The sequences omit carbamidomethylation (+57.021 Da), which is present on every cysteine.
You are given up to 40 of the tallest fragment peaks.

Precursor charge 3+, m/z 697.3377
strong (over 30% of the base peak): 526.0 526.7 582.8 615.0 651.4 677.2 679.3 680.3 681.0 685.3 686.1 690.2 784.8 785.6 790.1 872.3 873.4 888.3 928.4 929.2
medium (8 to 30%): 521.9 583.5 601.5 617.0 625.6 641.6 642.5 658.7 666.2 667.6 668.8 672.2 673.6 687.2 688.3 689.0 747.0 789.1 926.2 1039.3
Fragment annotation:
  651.4 b12^2+
  690.2 y6
  784.8 y14^2+
  872.3 b16^2+
  929.2 b17^2+
Top candidate: GFGFITFDSEEAVDDLLSK (60%)
Measured neutral mass: 2088.991 Da

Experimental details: Cleavage enzyme: trypsin. Fragmentation was carried out by CID. Fragment tolerance: 0.5 m/z.